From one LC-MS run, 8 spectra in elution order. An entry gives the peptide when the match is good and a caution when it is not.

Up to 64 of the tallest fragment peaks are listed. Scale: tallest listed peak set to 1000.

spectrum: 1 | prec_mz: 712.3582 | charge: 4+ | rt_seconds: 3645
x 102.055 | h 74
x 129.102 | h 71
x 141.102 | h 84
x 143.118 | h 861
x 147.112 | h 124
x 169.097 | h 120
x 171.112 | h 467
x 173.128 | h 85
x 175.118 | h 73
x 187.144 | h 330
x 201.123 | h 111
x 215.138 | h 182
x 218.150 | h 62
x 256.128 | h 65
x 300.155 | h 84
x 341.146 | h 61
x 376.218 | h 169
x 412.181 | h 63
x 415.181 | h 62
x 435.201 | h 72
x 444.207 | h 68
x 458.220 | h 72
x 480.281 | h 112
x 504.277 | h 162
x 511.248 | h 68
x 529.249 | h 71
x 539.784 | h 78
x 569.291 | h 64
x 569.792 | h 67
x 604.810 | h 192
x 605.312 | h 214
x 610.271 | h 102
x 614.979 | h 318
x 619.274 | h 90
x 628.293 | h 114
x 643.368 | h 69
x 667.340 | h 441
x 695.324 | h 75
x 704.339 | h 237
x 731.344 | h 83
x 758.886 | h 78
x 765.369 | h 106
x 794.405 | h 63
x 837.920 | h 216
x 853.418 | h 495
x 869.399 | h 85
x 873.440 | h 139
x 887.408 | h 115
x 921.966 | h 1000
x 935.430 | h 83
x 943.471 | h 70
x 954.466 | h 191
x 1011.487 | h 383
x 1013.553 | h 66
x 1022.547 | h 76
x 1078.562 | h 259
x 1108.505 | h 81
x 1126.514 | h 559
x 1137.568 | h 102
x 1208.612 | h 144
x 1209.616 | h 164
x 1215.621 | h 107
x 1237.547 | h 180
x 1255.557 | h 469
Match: VTSSTPASSSVPASAMAVHPGQLIEHER
Confidence in the match: 0.90
Labelled peaks: 102.06 immonium E, 173.13 a2, 175.12 y1, 201.12 b2, 256.13 internal PAS, 458.22 b5-H2O, 539.78 y9^2+, 614.98 y17^3+, 758.89 y13^2+, 794.41 y14^2+, 837.92 y15^2+, 873.44 y16^2+, 887.41 b10-H2O, 921.97 y17^2+, 1078.56 y9, 1137.57 y22^2+, 1215.62 y10
Further peaks fit a co-eluting peptide: GIEDGTWYQGTAK, 2+, precursor 713.33. Ions: 147.11 y1, 171.11 b2, 218.15 y2, 300.16 b3, 376.22 y4, 415.18 b4, 504.28 y5, 667.34 y6, 853.42 y7, 954.47 y8, 1011.49 y9, 1126.51 y10, 1255.56 y11

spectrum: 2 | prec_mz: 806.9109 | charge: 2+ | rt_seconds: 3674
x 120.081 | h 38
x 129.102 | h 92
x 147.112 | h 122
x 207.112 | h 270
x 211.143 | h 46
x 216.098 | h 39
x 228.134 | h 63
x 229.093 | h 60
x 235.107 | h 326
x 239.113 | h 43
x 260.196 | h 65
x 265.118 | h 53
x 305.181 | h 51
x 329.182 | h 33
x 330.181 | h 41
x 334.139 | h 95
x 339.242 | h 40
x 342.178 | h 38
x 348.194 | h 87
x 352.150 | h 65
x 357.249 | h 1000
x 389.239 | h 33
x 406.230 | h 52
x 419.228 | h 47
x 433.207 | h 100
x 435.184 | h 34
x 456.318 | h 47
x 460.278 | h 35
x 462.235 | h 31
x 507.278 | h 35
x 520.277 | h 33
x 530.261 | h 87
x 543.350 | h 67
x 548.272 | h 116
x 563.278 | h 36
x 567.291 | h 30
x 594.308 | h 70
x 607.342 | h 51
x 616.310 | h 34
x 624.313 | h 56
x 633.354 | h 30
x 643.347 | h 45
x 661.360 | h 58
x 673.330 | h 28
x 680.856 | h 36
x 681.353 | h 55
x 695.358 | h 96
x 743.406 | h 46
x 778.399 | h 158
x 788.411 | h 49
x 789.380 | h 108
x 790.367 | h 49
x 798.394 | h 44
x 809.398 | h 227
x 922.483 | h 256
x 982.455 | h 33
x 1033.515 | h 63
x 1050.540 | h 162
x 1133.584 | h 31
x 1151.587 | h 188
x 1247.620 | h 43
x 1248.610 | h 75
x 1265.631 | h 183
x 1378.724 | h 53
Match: SFLNTQLNTSTTGTK
Confidence in the match: 0.99
Labelled peaks: 120.08 immonium F, 129.10 y1-H2O, 147.11 y1, 207.11 a2, 216.10 internal NT, 228.13 internal LN, 235.11 b2, 305.18 y3, 329.18 internal LNT, 330.18 b3-H2O, 348.19 b3, 406.23 y4, 462.24 b4, 507.28 y5, 563.28 b5, 567.29 y11-H2O^2+, 594.31 y6, 624.31 y12-H2O^2+, 673.33 b6-H2O, 680.86 y13-H2O^2+, 681.35 y13-NH3^2+, 695.36 y7, 798.39 parent-NH3^2+, 809.40 y8, 922.48 y9, 1033.52 y10-NH3, 1050.54 y10, 1133.58 y11-H2O, 1151.59 y11, 1247.62 y12-H2O, 1248.61 y12-NH3, 1265.63 y12, 1378.72 y13

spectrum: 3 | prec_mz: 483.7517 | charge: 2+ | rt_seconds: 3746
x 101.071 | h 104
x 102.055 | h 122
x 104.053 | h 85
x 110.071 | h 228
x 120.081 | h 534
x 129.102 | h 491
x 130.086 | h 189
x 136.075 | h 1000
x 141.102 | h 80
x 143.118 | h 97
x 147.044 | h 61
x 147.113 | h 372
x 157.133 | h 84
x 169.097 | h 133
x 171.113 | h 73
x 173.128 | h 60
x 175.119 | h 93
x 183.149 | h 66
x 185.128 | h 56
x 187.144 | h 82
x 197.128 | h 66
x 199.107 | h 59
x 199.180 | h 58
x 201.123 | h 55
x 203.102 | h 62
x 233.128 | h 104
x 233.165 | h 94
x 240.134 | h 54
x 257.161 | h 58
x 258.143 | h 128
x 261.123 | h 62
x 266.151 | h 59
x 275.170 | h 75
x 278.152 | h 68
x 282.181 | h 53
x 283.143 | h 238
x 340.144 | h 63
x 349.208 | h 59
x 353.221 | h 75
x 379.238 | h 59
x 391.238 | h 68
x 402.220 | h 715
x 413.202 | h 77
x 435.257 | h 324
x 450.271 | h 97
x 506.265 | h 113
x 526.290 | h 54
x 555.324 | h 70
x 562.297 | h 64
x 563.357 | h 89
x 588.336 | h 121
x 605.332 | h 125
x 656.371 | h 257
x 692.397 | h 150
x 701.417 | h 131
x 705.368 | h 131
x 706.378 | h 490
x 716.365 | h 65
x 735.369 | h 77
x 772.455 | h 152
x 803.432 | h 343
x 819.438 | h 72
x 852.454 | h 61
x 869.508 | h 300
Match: YPTVDLMK
Confidence in the match: 0.99
Labelled peaks: 104.05 immonium M, 129.10 y1-H2O, 130.09 y1-NH3, 136.08 immonium Y, 147.11 y1, 233.13 a2, 261.12 b2, 278.15 y2, 391.24 y3, 402.22 y7^2+, 413.20 internal PTVD, 506.27 y4, 526.29 internal PTVDL, 605.33 y5, 706.38 y6, 803.43 y7

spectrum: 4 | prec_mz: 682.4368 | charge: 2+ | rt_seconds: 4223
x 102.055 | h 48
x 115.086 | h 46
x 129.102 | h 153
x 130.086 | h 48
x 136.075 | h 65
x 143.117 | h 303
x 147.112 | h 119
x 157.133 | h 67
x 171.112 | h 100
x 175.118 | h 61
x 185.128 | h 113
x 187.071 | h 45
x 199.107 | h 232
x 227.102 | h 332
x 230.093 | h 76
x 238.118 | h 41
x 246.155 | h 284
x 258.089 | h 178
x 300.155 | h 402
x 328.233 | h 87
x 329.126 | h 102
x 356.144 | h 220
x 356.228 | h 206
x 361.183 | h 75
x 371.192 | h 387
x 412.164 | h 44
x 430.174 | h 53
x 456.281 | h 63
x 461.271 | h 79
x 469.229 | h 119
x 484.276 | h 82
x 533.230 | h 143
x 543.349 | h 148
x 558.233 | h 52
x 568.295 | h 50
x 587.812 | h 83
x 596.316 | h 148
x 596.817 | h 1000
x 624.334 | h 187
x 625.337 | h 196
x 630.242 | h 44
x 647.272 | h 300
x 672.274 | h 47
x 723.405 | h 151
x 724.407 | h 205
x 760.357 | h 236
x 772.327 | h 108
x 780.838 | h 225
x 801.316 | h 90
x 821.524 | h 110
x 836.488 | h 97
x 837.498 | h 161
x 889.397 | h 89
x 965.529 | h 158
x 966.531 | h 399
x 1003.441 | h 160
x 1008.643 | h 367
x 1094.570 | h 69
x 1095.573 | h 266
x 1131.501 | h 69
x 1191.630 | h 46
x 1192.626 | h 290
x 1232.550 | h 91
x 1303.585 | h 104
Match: KGAVPAALIPVSIK
Confidence in the match: 0.60
Labelled peaks: 129.10 y1-H2O, 130.09 y1-NH3, 147.11 y1, 328.23 a4, 356.23 b4, 543.35 y5, 821.52 b9, 1008.64 y10
Further peaks fit a co-eluting peptide: ADIALPC[Carbamidomethyl]ATQNELNGDDAR, 3+, precursor 681.98. Ions: 175.12 y1, 187.07 b2, 246.16 y2, 300.16 b3, 361.18 y3, 371.19 b4, 484.28 b5, 533.23 y5, 647.27 y6, 760.36 y7, 889.40 y8, 1003.44 y9, 1131.50 y10, 1232.55 y11, 1303.59 y12

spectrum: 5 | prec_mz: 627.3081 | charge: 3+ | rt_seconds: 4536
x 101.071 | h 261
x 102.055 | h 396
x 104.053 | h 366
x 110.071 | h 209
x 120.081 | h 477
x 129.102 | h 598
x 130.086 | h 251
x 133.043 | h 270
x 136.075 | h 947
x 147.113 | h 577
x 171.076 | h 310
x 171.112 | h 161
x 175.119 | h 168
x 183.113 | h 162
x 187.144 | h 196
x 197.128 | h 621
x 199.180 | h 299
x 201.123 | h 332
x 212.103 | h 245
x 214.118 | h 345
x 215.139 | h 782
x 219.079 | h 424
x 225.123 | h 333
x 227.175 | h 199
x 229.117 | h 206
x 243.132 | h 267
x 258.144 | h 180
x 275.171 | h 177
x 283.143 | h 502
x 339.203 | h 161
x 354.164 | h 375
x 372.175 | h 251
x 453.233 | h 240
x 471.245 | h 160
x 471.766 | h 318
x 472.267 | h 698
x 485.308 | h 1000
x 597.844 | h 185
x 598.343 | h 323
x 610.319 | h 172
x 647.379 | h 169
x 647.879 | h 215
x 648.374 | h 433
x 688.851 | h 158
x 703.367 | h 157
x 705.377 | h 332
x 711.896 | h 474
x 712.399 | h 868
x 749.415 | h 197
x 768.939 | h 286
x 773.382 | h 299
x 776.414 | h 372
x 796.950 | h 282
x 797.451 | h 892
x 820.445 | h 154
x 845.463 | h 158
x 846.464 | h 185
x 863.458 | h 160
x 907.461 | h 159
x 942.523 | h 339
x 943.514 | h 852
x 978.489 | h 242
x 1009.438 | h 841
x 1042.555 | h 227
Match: EIEVLGTC[Carbamidomethyl]DNTYPLQK
Confidence in the match: 0.99
Labelled peaks: 101.07 immonium Q, 102.06 a1, 129.10 y1-H2O, 130.09 y1-NH3, 133.04 immonium C(cam), 136.08 immonium Y, 147.11 y1, 215.14 a2, 225.12 b2-H2O, 243.13 b2, 258.14 y2-NH3, 275.17 y2, 339.20 internal PLQ, 354.16 b3-H2O, 372.18 b3, 453.23 b4-H2O, 471.25 b4, 485.31 y4, 648.37 y5, 749.42 y6, 845.46 y7-H2O, 863.46 y7, 978.49 y8

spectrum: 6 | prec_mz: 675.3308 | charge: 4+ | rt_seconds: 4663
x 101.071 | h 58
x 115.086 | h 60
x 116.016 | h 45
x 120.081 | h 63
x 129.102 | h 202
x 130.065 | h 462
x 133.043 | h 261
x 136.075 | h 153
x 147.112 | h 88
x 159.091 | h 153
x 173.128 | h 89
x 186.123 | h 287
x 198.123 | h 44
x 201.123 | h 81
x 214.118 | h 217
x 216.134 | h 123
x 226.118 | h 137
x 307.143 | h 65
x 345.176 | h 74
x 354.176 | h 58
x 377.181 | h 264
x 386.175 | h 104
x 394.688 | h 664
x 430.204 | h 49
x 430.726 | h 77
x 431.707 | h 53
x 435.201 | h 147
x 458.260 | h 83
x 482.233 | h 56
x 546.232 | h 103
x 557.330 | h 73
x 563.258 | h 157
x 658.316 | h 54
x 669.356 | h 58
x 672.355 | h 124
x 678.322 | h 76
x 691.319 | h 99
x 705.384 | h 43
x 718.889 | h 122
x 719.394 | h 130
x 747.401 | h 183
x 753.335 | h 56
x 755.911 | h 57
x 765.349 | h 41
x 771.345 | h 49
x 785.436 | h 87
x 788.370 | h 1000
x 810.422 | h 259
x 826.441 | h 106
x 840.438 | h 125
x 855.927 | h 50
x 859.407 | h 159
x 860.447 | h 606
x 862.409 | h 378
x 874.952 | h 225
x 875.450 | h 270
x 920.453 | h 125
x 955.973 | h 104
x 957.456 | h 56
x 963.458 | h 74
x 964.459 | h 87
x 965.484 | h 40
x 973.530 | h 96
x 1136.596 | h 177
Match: SKEIVDISGLTHGVGWC[Carbamidomethyl]APQQGAC[Carbamidomethyl]K
Confidence in the match: 0.99
Labelled peaks: 101.07 immonium Q, 129.10 y1-H2O, 133.04 immonium C(cam), 147.11 y1, 159.09 immonium W, 198.12 b2-H2O, 214.12 internal GVG, 216.13 b2, 226.12 internal PQ, 307.14 y2, 345.18 b3, 354.18 internal PQQ, 386.18 y7-NH3^2+, 394.69 y7^2+, 430.20 y8^2+, 435.20 y4, 458.26 b4, 482.23 internal PQQGA, 546.23 y5-NH3, 557.33 b5, 563.26 y5, 669.36 b13^2+, 672.36 b6, 691.32 y6, 718.89 b14^2+, 719.39 b14^2+ isotope, 747.40 b15^2+, 771.35 y7-NH3, 785.44 b7, 788.37 y7, 840.44 b16^2+, 859.41 y8, 920.45 b17^2+, 955.97 b18^2+
Further peaks fit a co-eluting peptide: SIMQTFGAQVTPSPSMSTR, 3+, precursor 675.99. Ions: 201.12 b2, 678.32 y6, 765.35 y7, 862.41 y8, 963.46 y9, 964.46 b9

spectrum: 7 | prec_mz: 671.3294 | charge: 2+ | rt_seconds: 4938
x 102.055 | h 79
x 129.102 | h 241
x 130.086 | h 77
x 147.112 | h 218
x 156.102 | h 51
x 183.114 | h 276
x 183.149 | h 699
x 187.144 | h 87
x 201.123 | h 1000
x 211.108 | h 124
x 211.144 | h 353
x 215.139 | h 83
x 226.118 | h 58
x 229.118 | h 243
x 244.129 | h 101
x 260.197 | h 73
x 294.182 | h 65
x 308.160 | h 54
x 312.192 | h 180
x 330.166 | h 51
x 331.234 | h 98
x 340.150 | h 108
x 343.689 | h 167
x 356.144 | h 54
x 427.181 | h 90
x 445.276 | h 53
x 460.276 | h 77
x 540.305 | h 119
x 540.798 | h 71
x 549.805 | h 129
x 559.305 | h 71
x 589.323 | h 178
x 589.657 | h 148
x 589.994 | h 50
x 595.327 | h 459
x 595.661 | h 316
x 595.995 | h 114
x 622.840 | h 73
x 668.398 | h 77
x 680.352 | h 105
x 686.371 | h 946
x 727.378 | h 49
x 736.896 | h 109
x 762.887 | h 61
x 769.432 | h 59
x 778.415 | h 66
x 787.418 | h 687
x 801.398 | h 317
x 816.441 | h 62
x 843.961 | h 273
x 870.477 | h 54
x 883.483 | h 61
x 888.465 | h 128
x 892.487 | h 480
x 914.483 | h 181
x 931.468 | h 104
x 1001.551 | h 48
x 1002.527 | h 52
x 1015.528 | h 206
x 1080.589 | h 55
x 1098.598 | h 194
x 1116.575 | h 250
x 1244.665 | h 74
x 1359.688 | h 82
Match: [Gln->pyro-Glu]-QDLADEELAQVK
Confidence in the match: 0.90
Labelled peaks: 102.06 immonium E, 129.10 y1-H2O, 130.09 y1-NH3, 147.11 y1, 340.15 b3, 445.28 y4, 816.44 y7, 931.47 y8
Further peaks fit a co-eluting peptide: EVPLTLDKTTLDPEEALK, 3+, precursor 671.36. Ions: 229.12 b2, 260.20 y2, 331.23 y3, 460.28 y4, 540.31 b5, 686.37 y6, 801.40 y7, 914.48 y8, 1015.53 y9, 1098.60 b10, 1116.58 y10, 1244.67 y11, 1359.69 y12

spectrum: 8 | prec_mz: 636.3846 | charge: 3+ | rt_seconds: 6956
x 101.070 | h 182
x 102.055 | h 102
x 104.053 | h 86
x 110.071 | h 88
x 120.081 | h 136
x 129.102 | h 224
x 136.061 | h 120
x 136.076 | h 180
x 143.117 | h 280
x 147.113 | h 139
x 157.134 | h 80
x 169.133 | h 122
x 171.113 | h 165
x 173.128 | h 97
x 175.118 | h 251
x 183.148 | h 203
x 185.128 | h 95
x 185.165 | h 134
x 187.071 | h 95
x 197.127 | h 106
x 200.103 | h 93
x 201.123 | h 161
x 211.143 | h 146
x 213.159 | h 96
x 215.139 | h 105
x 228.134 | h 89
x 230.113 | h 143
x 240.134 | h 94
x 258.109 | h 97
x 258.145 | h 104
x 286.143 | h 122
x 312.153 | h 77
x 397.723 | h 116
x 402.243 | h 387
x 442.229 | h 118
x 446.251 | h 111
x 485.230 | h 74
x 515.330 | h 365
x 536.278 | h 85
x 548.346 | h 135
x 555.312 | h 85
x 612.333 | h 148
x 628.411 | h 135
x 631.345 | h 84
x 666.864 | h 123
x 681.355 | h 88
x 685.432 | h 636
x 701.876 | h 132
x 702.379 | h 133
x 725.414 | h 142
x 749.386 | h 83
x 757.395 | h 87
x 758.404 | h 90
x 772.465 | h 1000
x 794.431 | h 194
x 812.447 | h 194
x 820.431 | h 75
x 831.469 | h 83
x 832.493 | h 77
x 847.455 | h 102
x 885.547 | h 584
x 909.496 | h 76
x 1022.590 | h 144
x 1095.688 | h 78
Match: LAQELGISPILSGLLVQR
Confidence in the match: 0.99
Labelled peaks: 101.07 immonium Q, 102.06 immonium E, 143.12 internal LG-CO, 157.13 a2, 171.11 internal LG, 173.13 internal IS-CO, 175.12 y1, 183.15 internal PI-CO, 185.13 b2, 185.17 internal LV-CO, 200.10 internal AQ, 201.12 internal IS, 211.14 internal PI, 213.16 internal LV, 228.13 internal VQ, 230.11 internal QE-CO, 240.13 internal GIS-H2O, 258.11 internal QE, 258.15 internal GIS, 402.24 y3, 442.23 b4, 515.33 y4, 548.35 y10^2+, 555.31 b5, 612.33 b6, 628.41 y5, 685.43 y6, 725.41 b7, 772.47 y7, 794.43 b8-H2O, 812.45 b8, 885.55 y8, 909.50 b9, 1022.59 b10, 1095.69 y10

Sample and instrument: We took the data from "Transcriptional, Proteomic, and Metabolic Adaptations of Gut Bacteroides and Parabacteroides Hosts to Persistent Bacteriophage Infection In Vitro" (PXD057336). Digestion: trypsin. Spectra were recorded on Orbitrap Exploris 480 using HCD fragmentation.